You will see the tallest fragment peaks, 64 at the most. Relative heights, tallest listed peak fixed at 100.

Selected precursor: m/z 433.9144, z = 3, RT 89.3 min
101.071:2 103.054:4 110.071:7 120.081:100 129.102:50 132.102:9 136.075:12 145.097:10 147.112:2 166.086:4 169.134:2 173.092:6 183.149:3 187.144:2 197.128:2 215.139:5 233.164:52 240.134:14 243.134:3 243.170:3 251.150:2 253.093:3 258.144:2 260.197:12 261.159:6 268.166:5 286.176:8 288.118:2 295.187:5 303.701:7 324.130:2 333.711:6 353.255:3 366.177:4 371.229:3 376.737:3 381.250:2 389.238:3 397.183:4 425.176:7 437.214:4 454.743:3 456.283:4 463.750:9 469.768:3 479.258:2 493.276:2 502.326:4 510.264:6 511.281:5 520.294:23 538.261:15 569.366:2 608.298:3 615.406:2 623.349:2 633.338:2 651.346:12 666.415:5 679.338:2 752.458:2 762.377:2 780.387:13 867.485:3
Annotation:
imm. H 110.071
imm. F 120.081
y1 132.102
TA-CO internal 145.097
TA internal 173.092
IT-CO internal 187.144
IT-H2O internal 197.128
IT internal 215.139
a2 233.164
EK-H2O internal 240.134
IE internal 243.134
y2-NH3 243.170
HL internal 251.150
DH internal 253.093
EK internal 258.144
y2 260.197
b2 261.159
ITA-H2O internal 268.166
ITA internal 286.176
TAD internal 288.118
ADH internal 324.130
DHL internal 366.177
y3-H2O 371.229
y6^2+ 376.737
y3 389.238
TADH internal 425.176
ADHL internal 437.214
y8^2+ 469.768
DHLI internal 479.258
HLIE internal 493.276
y4 502.326
y9-H2O^2+ 511.281
y9^2+ 520.294
y5 615.406
y6 752.458
y7 867.485
Peptide: FITADHLIEKL (almost certain, 99%)
Modifications: none; Theoretical neutral mass: 1298.7234 Da; Error: -1.6 ppm; Source protein: Adenosine 5'-monophosphoramidase HINT3 (HINT3, Q9NQE9); Position in protein: 170-180; Measured neutral mass: 1298.721 Da

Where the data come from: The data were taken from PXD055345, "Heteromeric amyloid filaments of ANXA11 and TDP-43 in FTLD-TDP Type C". Sample species: Homo sapiens. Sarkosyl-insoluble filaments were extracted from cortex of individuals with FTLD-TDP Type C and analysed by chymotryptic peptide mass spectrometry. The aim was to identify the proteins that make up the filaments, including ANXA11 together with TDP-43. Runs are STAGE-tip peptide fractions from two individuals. Proteolytic enzyme: chymotrypsin. Fragmentation by HCD; spectra measured on Q Exactive Plus.